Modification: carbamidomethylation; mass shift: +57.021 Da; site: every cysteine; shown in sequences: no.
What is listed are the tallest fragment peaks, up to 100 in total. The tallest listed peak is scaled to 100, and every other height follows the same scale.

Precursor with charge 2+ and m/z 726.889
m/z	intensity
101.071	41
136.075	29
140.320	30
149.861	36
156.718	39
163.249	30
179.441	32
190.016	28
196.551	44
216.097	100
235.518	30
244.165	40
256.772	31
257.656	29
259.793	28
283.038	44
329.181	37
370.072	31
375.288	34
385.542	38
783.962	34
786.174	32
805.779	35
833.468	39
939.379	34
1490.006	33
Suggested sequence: TNIYQSVVINSSK 0.90
Mods: none; Theoretical neutral mass: 1451.7620 Da; Protein match: Flavin-containing monooxygenase (LOC115591443, A0A671V0K6)
Assignments:
101.071: immonium Q
136.075: immonium Y
216.097: b2+
329.181: b3+
833.468: y8+

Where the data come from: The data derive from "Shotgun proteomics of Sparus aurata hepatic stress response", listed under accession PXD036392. Sample: Sparus aurata. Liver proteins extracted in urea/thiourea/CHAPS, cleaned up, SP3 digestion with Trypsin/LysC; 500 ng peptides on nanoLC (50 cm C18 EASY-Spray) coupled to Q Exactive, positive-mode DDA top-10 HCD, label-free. The sample: material: liver; trial: overcrowding; time: 54 days. Proteolysis was carried out with trypsin. Instrument: Q Exactive.